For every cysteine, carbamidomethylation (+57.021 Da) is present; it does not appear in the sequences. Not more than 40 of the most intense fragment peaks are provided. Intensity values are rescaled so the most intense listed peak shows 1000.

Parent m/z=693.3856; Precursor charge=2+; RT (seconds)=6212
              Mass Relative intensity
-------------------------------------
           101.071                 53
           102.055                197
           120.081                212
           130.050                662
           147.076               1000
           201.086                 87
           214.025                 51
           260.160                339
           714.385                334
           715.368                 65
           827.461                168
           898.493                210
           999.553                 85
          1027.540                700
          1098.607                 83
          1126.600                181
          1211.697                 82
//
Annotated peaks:
| m/z | ion |
|---|---|
| 147.076 | y1 |
| 1027.540 | b9 |
| 130.050 | y1-17 |
| 260.160 | y2 |
| 714.385 | b6 |
| 898.493 | b8 |
| 102.055 | immonium E |
| 1126.600 | b10 |
| 827.461 | b7 |
| 201.086 | internal AE |
| 1098.607 | a10 |
| 101.071 | immonium Q |
Matches:
  RIELSDIAEVLQ (confidence 99%)
Modifications: none; Theoretical neutral mass: 1384.7562 Da; Share of listed intensity explained: 89%; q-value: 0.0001; Precursor neutral mass: 1384.757 Da; Order not shown by the fragments: R1-D6

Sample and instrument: The sample under study is from Microbacterium sp. LEw-1055. Recorded for this sample: strain: Viu22. The digestion used trypsin. MS instrument: Q Exactive HF.